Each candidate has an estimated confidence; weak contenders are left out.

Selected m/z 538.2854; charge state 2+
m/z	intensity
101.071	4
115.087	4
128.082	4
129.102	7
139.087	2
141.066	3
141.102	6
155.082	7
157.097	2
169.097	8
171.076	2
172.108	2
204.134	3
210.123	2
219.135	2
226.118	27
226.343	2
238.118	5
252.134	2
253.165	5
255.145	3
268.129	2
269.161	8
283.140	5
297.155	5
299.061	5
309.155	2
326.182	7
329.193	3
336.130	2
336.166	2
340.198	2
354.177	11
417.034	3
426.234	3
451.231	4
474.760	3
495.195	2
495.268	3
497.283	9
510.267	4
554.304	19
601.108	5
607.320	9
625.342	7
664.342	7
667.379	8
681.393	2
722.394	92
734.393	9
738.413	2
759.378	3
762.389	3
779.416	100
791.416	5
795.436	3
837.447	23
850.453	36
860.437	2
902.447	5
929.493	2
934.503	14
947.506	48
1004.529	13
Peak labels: 329.193 (y3 +GPR); 497.283 (y5 +PA); 554.304 (y6 +G); 625.342 (y7 +A); 722.394 (y8 +P); 779.416 (y9 +G); 850.453 (y10 +A); 947.506 (y11 +P); 1004.529 (y12 +G); 226.118 (b3 +AGP); 297.155 (b4 +A); 354.177 (b5 +G); 451.231 (b6 +P); 255.145 (y2-NH3); 762.389 (y9-NH3); 336.166 (b5-H2O); 101.071 (a2); 269.161 (a4); 326.182 (a5); 141.102 (int. PA-CO); 155.082 (int. GP); 169.097 (int. PA); 283.140 (int. GPAG)
Shortlist:
1. AGPAGPAGPAGPR - firm, 99%
Modifications: none | Elemental formula: C46H74N16O14 | Calculated monoisotopic mass: 1074.5570 Da | Share of listed intensity explained: 71% | Cleavages seen: 9 of 12 | Precursor neutral mass: 1074.556 Da | Cleavage: one end was not made by the enzyme | Residues whose order the peaks leave open: P9-A10, G11-R13

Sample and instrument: Protease used: trypsin. For these measurements the instrument was Orbitrap Exploris 480.